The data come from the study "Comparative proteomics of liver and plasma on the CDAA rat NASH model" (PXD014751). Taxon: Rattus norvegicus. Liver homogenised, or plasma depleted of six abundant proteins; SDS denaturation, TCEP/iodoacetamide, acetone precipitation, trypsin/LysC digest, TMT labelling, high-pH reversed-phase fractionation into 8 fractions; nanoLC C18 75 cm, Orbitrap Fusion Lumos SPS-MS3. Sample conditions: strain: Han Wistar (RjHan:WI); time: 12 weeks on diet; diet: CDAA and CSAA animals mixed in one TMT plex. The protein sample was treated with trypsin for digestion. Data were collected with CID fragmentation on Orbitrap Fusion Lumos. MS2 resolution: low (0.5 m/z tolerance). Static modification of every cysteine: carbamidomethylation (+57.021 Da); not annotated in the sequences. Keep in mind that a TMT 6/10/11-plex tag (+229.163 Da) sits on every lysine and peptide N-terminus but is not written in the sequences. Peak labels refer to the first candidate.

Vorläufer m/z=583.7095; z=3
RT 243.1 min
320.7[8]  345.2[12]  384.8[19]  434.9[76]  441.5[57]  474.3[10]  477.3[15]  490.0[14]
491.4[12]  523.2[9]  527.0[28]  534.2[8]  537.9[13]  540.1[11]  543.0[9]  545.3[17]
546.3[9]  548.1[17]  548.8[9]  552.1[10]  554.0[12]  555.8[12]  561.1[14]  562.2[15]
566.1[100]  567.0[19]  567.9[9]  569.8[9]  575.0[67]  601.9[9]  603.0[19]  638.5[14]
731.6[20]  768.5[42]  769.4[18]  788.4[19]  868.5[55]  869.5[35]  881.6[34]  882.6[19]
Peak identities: 345.2 (y3), 474.3 (y4), 545.3 (y5), 868.5 (y8), 434.9 (y8++), 491.4 (y9++), 555.8 (y10++), 768.5 (b5), 881.6 (b6), 441.5 (b6++), 490.0 (b7++), 731.6 (b12++), 603.0 (b9++ or y11-H2O++), 638.5 (b10++ or y12-H2O++), 769.4 (b5 isotope), 869.5 (y8 isotope), 882.6 (b6 isotope)
Suggested sequence: LIALQIPLLAEGIR (near certain, 99%)
Modified residues: only the fixed ones | Formula: C79[13C]4H146N19[15N]O20 | Explained intensity: 52% | Bonds covered: 8 of 13 | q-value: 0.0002 | Source protein: Dedicator of cytokinesis 5 (Dock5, A0A8I5ZK89) | Organism: Rattus norvegicus | Observed mass: 1748.107 Da | Order not fixed by the main ion series: L1-L4, I13-R14